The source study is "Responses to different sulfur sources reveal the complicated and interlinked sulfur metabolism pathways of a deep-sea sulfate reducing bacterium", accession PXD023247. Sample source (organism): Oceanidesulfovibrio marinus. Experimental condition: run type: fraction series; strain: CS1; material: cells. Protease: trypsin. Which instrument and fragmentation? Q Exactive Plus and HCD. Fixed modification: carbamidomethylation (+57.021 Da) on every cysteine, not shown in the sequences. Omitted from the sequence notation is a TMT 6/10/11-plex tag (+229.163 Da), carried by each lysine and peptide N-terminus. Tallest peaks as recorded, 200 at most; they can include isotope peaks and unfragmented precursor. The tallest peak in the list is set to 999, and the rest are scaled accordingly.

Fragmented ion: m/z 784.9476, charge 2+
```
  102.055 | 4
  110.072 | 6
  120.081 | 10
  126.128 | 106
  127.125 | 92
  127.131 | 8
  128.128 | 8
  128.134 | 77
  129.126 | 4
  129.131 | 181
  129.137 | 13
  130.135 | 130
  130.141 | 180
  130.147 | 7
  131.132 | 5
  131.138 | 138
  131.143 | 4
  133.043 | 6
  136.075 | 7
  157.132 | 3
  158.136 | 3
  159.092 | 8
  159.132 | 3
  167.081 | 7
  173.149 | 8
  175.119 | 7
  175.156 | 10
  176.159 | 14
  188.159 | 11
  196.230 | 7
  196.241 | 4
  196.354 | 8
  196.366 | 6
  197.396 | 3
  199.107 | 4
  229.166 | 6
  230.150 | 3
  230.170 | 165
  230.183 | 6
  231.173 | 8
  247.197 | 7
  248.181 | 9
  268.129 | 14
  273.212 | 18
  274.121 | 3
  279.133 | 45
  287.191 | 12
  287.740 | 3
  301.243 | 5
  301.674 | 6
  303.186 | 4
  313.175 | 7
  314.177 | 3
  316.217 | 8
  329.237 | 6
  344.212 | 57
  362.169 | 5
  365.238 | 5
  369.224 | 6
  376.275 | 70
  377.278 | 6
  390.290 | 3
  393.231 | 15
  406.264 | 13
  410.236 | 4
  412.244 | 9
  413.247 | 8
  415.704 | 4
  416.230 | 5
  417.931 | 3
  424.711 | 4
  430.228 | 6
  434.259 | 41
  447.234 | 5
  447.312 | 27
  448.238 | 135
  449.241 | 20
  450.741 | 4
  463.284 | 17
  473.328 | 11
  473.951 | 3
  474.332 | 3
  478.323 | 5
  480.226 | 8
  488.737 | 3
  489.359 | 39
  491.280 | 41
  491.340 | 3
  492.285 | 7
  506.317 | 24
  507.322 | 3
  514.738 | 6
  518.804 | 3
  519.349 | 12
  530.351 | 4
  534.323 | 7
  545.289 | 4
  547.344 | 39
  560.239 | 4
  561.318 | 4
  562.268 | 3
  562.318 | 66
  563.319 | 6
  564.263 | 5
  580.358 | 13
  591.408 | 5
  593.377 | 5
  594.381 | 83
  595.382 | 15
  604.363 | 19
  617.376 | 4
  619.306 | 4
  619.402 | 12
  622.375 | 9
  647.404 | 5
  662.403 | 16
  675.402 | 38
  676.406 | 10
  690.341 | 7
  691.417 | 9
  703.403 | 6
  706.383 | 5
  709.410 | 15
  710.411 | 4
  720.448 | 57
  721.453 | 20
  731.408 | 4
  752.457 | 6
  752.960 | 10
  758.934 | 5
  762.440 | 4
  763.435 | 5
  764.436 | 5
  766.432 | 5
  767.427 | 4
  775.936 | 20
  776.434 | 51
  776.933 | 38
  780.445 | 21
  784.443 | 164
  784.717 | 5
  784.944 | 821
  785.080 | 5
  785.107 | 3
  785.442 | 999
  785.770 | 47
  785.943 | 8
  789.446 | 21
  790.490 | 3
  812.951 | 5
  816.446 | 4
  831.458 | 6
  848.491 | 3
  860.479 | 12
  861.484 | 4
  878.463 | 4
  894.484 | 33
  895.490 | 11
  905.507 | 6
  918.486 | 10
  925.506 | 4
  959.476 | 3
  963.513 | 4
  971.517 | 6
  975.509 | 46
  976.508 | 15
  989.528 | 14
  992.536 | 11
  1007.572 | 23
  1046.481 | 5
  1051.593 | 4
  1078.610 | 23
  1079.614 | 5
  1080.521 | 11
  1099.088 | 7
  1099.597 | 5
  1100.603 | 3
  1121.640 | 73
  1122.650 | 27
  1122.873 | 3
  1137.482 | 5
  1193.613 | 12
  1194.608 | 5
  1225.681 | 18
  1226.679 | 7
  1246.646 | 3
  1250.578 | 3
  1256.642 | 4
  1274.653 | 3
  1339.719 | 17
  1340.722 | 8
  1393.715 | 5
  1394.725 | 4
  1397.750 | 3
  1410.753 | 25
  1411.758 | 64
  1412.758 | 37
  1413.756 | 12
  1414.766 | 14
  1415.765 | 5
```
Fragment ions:
mz,ion
376.275,y1+ +K
447.312,y2+ +A
594.381,y3+ +F
709.410,y4+ +D
780.445,y5+ +A
894.484,y6+ +N
1007.572,y7+ +I
1078.610,y8+ +A
1225.681,y9+ +F
344.212,b1+ +N
491.280,b2+ +F
562.318,b3+ +A
675.402,b4+ +I
789.446,b5+ +N
860.479,b6+ +A
975.509,b7+ +D
1193.613,b9+ +FA
762.440,y5-H2O+
545.289,b3-NH3+
316.217,a1+
463.284,a2+
534.323,a3+
647.404,a4+
775.936,p-H2O++
776.434,p-NH3++
784.944,p++
120.081,imm. F
230.170,tag ion
126.128,tag reporter
127.125,tag reporter
127.131,tag reporter
128.128,tag reporter
128.134,tag reporter
129.126,tag reporter
129.131,tag reporter
129.137,tag reporter
130.135,tag reporter
130.141,tag reporter
130.147,tag reporter
131.132,tag reporter
131.138,tag reporter
131.143,tag reporter
231.173,tag ion 13C
377.278,y1+ 13C
492.285,b2+ 13C
563.319,b3+ 13C
595.382,y3+ 13C
676.406,b4+ 13C
710.411,y4+ 13C
776.933,p-NH3++ 13C
785.442,p++ 13C
785.943,p++ 13C2
861.484,b6+ 13C
895.490,y6+ 13C
976.508,b7+ 13C
1079.614,y8+ 13C
1194.608,b9+ 13C
1226.679,y9+ 13C
Candidate sequences:
- NFAINADFAK (firm, 99%)
Calculated mass: 1567.8764 Da
Precursor mass error: +2.7 ppm
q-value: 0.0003
Peptide ends: one end was not made by the enzyme